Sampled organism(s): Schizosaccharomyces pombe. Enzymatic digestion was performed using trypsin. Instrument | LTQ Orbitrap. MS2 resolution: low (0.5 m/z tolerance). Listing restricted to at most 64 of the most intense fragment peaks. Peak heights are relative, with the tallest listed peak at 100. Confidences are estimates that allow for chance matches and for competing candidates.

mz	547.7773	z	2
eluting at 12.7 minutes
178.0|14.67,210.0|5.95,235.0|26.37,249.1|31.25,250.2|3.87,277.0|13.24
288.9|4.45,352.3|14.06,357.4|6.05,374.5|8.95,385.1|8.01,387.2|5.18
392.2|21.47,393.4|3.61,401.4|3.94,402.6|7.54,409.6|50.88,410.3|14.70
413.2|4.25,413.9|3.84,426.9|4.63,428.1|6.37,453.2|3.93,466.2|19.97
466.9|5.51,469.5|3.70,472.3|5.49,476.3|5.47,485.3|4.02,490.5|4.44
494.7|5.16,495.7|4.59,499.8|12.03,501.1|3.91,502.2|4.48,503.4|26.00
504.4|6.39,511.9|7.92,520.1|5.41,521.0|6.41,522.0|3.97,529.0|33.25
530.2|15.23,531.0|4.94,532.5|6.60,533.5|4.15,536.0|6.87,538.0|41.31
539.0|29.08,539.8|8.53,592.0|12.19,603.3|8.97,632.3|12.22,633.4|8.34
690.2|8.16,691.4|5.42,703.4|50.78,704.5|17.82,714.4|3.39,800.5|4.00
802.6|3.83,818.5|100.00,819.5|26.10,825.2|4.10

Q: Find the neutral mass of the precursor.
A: Result 1093.540 Da; calc: (m/z − 1.00728) × 2.

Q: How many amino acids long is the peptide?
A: Peptide length = 9 residues.

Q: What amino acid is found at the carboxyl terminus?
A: Arginine, written R.

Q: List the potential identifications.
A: YLDAEEAKR (almost certain)

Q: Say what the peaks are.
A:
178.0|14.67 ?,210.0|5.95 ?,235.0|26.37 ?,249.1|31.25 ?,250.2|3.87 ?,277.0|13.24 ?
288.9|4.45 ?,352.3|14.06 y6(2+),357.4|6.05 y3-NH3,374.5|8.95 ?,385.1|8.01 ?,387.2|5.18 ?
392.2|21.47 b3,393.4|3.61 b3+i,401.4|3.94 ?,402.6|7.54 ?,409.6|50.88 y7(2+),410.3|14.70 ?
413.2|4.25 ?,413.9|3.84 ?,426.9|4.63 ?,428.1|6.37 ?,453.2|3.93 ?,466.2|19.97 y8(2+)
466.9|5.51 ?,469.5|3.70 ?,472.3|5.49 ?,476.3|5.47 ?,485.3|4.02 y4-H2O,490.5|4.44 ?
494.7|5.16 ?,495.7|4.59 ?,499.8|12.03 ?,501.1|3.91 ?,502.2|4.48 ?,503.4|26.00 y4
504.4|6.39 y4+i,511.9|7.92 ?,520.1|5.41 ?,521.0|6.41 ?,522.0|3.97 ?,529.0|33.25 ?
530.2|15.23 ?,531.0|4.94 ?,532.5|6.60 ?,533.5|4.15 ?,536.0|6.87 ?,538.0|41.31 ?
539.0|29.08 ?,539.8|8.53 ?,592.0|12.19 ?,603.3|8.97 ?,632.3|12.22 y5,633.4|8.34 ?
690.2|8.16 ?,691.4|5.42 ?,703.4|50.78 y6,704.5|17.82 y6+i,714.4|3.39 ?,800.5|4.00 y7-H2O
802.6|3.83 ?,818.5|100.00 y7,819.5|26.10 y7+i,825.2|4.10 ?